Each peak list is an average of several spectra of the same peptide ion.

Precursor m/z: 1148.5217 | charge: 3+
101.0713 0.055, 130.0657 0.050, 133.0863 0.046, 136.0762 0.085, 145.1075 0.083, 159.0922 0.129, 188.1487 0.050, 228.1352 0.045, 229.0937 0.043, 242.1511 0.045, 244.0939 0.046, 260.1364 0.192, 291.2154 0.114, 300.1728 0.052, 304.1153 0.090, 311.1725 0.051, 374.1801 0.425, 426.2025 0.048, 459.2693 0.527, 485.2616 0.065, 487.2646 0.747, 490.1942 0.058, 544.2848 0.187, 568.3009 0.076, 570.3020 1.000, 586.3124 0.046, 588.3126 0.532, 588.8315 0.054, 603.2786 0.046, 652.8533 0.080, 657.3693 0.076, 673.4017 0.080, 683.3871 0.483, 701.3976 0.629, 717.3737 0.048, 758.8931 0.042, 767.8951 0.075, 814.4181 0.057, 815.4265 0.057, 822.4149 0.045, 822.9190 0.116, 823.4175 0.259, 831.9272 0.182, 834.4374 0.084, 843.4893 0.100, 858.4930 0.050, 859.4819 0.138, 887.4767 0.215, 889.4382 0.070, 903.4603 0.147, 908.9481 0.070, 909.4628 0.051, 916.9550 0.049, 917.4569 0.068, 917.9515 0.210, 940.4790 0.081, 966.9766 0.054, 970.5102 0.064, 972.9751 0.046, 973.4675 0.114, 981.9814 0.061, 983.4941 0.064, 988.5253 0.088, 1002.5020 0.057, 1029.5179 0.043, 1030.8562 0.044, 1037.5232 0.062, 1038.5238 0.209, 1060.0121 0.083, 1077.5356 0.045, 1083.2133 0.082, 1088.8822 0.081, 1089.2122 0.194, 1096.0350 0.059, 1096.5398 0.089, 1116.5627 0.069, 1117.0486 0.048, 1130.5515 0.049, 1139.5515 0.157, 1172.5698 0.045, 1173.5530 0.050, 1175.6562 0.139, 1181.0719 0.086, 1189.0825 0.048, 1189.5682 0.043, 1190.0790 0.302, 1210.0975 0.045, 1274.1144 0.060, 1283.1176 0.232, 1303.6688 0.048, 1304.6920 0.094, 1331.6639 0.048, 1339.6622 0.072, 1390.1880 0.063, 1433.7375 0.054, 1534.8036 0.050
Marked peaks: {"101.0713": "imm(Q)", "145.1075": "whole tag", "159.0922": "imm(W)", "228.1352": "NL internal", "242.1511": "LQ internal", "244.0939": "DQ internal", "260.1364": "b1", "300.1728": "LW internal", "374.1801": "b2", "459.2693": "a3", "487.2646": "b3", "570.3020": "b4-H2O", "588.3126": "b4", "652.8533": "y9-H3PO4^2+", "673.4017": "a5", "683.3871": "b5-H2O", "701.3976": "b5", "717.3737": "y10-H3PO4^2+", "767.8951": "y11-H3PO4^2+", "831.9272": "y12-H3PO4^2+", "834.4374": "y6", "859.4819": "a6", "887.4767": "b6", "889.4382": "y13-H3PO4^2+", "903.4603": "y7-H3PO4", "917.9515": "y14-H3PO4^2+", "970.5102": "b7-H2O", "981.9814": "y15-H3PO4^2+", "988.5253": "b7", "1038.5238": "y16-H3PO4^2+", "1096.0350": "y17-H3PO4^2+", "1096.5398": "y17-H3PO4^2+ isotope", "1172.5698": "b9-H3PO4", "1175.6562": "y8-H3PO4", "1304.6920": "y9-H3PO4", "1433.7375": "y10-H3PO4"}
Proposed sequence: [+144.1021]-DNLTLWTS[+79.9663]DLQGDQTEEK[+144.1021]S[+79.9663]K[+144.1021]DEGLE (fair, 70%); [+144.1021]-DNLTLWT[+79.9663]SDLQGDQTEEK[+144.1021]S[+79.9663]K[+144.1021]DEGLE (speculative, 25%)
These differ only in where the modification sits.

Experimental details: The sample analysed here came from Plasmodium falciparum. Dissociation method: HCD.